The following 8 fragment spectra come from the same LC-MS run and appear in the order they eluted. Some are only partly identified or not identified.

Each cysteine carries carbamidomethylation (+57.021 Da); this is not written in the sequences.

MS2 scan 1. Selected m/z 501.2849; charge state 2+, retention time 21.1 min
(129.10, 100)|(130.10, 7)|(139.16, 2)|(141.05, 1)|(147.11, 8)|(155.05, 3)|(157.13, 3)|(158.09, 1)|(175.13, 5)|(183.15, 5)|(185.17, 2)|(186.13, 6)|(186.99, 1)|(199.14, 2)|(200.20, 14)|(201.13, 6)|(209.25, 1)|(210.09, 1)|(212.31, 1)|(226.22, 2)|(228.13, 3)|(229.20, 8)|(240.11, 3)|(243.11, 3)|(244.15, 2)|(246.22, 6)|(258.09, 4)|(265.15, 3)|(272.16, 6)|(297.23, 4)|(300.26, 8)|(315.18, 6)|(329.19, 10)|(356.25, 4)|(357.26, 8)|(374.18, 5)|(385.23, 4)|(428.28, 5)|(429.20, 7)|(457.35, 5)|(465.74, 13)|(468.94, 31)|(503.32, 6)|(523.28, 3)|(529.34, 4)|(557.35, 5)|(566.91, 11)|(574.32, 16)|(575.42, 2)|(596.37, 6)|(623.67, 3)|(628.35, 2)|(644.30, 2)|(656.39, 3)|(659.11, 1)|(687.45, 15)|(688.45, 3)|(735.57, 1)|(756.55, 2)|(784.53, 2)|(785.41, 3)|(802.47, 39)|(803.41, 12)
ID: AKDLAEQVK, probability 99%
Modified residues: none | Backbone bonds with an ion: 8 of 8
Peak annotations: 147.11 (y1) | 246.22 (y2) | 374.18 (y3) | 503.32 (y4) | 574.32 (y5) | 687.45 (y6) | 802.47 (y7) | 465.74 (y8^2) | 200.20 (b2) | 315.18 (b3) | 428.28 (b4) | 628.35 (b6) | 129.10 (y1-H2O) | 229.20 (y2-NH3) | 356.25 (y3-H2O) | 357.26 (y3-NH3) | 557.35 (y5-NH3) | 784.53 (y7-H2O) | 785.41 (y7-NH3) | 183.15 (b2-NH3) | 297.23 (b3-H2O) | 575.42 (y5+i) | 688.45 (y6+i) | 803.41 (y7+i)

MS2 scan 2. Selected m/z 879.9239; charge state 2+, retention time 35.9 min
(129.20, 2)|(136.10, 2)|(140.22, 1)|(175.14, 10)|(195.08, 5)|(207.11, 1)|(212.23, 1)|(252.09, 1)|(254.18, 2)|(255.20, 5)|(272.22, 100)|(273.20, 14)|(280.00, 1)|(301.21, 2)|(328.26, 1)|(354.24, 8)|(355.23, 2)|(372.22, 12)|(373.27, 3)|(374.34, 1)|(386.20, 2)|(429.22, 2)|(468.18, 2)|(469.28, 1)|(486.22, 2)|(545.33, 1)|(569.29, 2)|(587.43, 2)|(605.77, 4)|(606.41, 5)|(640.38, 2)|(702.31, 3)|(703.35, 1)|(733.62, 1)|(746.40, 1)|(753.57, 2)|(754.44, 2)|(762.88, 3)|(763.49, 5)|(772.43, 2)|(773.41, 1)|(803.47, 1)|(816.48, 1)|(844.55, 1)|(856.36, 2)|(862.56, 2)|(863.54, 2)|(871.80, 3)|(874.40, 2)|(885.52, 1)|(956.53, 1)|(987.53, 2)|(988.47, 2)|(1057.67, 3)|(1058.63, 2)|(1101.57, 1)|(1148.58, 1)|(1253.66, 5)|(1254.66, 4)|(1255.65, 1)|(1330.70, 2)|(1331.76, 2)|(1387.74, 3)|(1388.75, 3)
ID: AYHGGTDTAINLTGDPR, probability 99%
Modified residues: none | Backbone bonds with an ion: 11 of 16
Peak annotations: 175.14 (y1) | 272.22 (y2) | 545.33 (y5) | 772.43 (y7) | 1057.67 (y10) | 1387.74 (y14) | 762.88 (y15^2) | 372.22 (b3) | 429.22 (b4) | 587.43 (b6) | 702.31 (b7) | 874.40 (b9) | 987.53 (b10) | 1101.57 (b11) | 254.18 (y2-H2O) | 255.20 (y2-NH3) | 354.24 (b3-H2O) | 468.18 (b5-H2O) | 355.23 (b3-H2O+i) | 373.27 (b3+i) | 703.35 (b7+i) | 1058.63 (y10+i) | 1388.75 (y14+i)

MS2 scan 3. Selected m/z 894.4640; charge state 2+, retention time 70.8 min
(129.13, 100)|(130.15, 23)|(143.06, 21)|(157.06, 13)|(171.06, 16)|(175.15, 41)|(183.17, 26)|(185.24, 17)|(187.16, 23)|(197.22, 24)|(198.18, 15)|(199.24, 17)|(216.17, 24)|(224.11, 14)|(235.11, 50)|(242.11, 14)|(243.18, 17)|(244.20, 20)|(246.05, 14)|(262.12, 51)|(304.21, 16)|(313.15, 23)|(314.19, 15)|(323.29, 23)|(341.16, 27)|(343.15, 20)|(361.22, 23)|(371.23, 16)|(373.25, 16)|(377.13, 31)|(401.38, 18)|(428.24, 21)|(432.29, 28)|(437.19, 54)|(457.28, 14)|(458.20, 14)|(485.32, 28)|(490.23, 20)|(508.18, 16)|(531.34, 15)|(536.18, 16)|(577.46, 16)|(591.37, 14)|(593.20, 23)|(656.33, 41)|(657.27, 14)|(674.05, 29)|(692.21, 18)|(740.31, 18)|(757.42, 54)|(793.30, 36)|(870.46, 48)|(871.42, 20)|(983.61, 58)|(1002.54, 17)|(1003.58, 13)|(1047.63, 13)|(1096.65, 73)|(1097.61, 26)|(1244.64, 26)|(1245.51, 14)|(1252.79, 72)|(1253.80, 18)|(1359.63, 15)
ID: M(ox)SSDVGVILLTGNGPSPK, probability 99%
Modified residues: oxidation on M1 | Backbone bonds with an ion: 12 of 17
Peak annotations: 244.20 (y2) | 428.24 (y4) | 485.32 (y5) | 656.33 (y7) | 757.42 (y8) | 870.46 (y9) | 983.61 (y10) | 1096.65 (y11) | 1252.79 (y13) | 235.11 (b2) | 437.19 (b4) | 536.18 (b5) | 593.20 (b6) | 692.21 (b7) | 129.13 (y1-H2O) | 304.21 (b3-H2O) | 508.18 (a5) | 657.27 (y7+i) | 871.42 (y9+i) | 1097.61 (y11+i) | 1253.80 (y13+i)

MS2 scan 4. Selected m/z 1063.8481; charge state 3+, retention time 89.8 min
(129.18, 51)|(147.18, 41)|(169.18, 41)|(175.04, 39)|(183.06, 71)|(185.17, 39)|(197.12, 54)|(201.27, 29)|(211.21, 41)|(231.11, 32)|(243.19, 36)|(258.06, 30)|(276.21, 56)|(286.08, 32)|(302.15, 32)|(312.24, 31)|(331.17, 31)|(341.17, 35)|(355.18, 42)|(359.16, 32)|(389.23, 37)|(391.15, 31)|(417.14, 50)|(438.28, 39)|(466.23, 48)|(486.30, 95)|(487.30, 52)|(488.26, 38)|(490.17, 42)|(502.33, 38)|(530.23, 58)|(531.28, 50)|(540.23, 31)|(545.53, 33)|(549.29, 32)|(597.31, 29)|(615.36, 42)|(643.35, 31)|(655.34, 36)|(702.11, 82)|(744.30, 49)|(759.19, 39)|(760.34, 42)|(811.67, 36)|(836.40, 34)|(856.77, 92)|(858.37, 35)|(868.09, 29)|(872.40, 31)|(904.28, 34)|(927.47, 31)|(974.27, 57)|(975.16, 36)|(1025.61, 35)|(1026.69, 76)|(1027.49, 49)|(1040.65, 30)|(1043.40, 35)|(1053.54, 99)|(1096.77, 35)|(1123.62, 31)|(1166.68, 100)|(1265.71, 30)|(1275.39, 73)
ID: LPGM(ox)DLPEQFVPVEHSDADAPALEEPLEK, probability 99%
Modified residues: oxidation on M4 | Backbone bonds with an ion: 12 of 28
Peak annotations: 147.18 (y1) | 276.21 (y2) | 389.23 (y3) | 486.30 (y4) | 615.36 (y5) | 744.30 (y6) | 1025.61 (y9) | 811.67 (y15^2) | 974.27 (y18^2) | 211.21 (b2) | 530.23 (b5) | 643.35 (b6) | 597.31 (y5-H2O)

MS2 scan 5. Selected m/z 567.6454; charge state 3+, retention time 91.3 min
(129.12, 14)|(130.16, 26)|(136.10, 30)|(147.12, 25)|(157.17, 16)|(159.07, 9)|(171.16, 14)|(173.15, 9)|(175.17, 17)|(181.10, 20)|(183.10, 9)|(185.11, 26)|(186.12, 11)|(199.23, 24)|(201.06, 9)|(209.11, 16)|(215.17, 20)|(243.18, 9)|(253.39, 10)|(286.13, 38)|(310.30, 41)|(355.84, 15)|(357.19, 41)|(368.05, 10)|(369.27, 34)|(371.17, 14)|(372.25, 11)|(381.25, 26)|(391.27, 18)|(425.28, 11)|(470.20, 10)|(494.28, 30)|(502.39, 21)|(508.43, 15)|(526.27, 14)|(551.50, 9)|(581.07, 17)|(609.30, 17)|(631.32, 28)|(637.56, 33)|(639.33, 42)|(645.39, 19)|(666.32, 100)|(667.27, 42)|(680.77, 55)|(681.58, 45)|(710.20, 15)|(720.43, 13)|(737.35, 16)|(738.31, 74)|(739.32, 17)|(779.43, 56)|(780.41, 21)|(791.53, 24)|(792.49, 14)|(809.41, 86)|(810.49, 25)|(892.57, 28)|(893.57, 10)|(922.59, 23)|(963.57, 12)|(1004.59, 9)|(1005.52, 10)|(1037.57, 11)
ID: ETHTGLVALIGDLAYK, probability 99%
Modified residues: none | Backbone bonds with an ion: 11 of 15
Peak annotations: 147.12 (y1) | 310.30 (y2) | 381.25 (y3) | 494.28 (y4) | 609.30 (y5) | 666.32 (y6) | 779.43 (y7) | 892.57 (y8) | 963.57 (y9) | 526.27 (b5) | 639.33 (b6) | 738.31 (b7) | 809.41 (b8) | 922.59 (b9) | 129.12 (y1-H2O) | 136.10 (Imm-Y) | 667.27 (y6+i) | 739.32 (b7+i) | 780.41 (y7+i) | 810.49 (b8+i) | 893.57 (y8+i)

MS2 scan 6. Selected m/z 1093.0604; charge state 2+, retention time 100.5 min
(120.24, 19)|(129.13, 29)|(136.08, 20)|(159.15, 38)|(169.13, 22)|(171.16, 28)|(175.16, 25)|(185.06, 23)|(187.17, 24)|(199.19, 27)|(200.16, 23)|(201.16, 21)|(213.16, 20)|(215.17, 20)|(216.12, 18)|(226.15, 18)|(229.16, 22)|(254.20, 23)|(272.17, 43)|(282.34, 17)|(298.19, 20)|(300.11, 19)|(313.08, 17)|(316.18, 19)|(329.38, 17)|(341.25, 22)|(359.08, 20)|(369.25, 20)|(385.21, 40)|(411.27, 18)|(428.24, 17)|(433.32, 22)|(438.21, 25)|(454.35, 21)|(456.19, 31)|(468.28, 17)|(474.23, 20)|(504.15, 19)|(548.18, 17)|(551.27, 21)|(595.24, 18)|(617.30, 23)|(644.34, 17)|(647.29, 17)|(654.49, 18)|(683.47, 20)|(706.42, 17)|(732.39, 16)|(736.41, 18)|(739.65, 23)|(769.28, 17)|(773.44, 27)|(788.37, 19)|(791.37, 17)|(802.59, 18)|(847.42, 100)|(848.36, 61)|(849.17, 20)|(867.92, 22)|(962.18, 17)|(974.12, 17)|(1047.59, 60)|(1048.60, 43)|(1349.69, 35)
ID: STTLALSYSTISLPSWSAGSR, probability 60%
Peak annotations: 175.16 (y1) | 847.42 (y8) | 1047.59 (y10) | 474.23 (b5) | 732.39 (y7-H2O) | 171.16 (b2-H2O) | 272.17 (b3-H2O) | 385.21 (b4-H2O) | 456.19 (b5-H2O) | 136.08 (Imm-Y) | 159.15 (Imm-W) | 848.36 (y8+i) | 1048.60 (y10+i)

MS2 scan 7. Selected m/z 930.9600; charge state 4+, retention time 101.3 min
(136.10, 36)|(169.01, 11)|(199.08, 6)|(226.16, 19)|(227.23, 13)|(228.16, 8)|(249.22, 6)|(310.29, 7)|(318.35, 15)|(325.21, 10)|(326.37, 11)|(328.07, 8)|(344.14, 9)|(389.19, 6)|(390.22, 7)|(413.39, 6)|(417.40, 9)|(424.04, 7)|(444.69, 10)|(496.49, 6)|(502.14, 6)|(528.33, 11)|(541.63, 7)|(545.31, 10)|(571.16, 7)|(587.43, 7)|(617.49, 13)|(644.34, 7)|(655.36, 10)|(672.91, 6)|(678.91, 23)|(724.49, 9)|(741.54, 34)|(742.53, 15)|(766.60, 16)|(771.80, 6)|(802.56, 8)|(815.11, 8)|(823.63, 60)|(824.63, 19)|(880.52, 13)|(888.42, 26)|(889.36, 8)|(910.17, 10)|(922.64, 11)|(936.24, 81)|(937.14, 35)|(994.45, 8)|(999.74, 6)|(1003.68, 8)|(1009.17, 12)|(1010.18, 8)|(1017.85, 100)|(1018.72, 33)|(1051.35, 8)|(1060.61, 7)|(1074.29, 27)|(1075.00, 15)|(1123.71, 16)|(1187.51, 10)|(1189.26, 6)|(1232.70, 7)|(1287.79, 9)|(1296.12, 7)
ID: LGHDTSLAHGPFPEADPQYLVEDTIEFPVQVNGK, probability 90%
Modified residues: none | Backbone bonds with an ion: 14 of 33
Peak annotations: 318.35 (y3) | 417.40 (y4) | 545.31 (y5) | 644.34 (y6) | 741.54 (y7) | 888.42 (y8) | 724.49 (b7) | 617.49 (b12^2) | 823.63 (b16^2) | 936.24 (b18^2) | 678.91 (b19^3) | 1074.29 (b20^2) | 1123.71 (b21^2) | 1296.12 (b24^2) | 528.33 (y5-NH3) | 999.74 (y9-H2O) | 1017.85 (b19^2 or y9) | 136.10 (Imm-Y) | 742.53 (y7+i) | 889.36 (y8+i)

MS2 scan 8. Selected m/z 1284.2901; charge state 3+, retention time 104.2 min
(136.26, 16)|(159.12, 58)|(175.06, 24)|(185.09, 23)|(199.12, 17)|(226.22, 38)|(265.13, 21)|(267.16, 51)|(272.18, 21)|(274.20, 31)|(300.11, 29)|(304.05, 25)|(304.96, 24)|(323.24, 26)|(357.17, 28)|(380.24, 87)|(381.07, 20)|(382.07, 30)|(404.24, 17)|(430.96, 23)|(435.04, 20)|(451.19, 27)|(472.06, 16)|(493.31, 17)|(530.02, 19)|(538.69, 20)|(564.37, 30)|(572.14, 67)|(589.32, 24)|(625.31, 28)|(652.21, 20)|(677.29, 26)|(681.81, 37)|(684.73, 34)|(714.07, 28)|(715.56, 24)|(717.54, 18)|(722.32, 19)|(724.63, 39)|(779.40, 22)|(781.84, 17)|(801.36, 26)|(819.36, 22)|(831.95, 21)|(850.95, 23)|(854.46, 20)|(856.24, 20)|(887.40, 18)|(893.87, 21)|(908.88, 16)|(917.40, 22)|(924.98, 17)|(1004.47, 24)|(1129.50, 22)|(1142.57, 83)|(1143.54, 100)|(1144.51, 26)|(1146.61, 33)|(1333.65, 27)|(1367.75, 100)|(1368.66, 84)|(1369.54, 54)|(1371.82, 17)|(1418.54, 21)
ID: EHIPEIDAVAADGELGTLWYTTTPQPGAAEQWVER, probability 90%
Modified residues: none | Backbone bonds with an ion: 11 of 34
Peak annotations: 175.06 (y1) | 589.32 (y4) | 717.54 (y5) | 917.40 (y7) | 1142.57 (y10) | 1367.75 (y12) | 267.16 (b2) | 380.24 (b3) | 1004.47 (b9) | 1146.61 (b11) | 724.63 (b14^2) | 887.40 (b8-H2O) | 850.95 (b17-H2O^2) | 136.26 (Imm-Y) | 159.12 (Imm-W) | 381.07 (b3+i) | 1368.66 (y12+i)

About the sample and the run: The sample originates from Mycolicibacterium smegmatis. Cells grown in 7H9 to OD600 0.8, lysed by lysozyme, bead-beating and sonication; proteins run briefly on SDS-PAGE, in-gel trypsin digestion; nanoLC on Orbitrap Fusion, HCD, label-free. Sample details: material: whole cells; medium: Middlebrook 7H9; time: mid-exponential phase (OD600 0.8); genotype: wild type. Digested with trypsin. Acquisition instrument: Orbitrap Fusion. Fragments were measured at unit resolution, so match them within 0.5 m/z.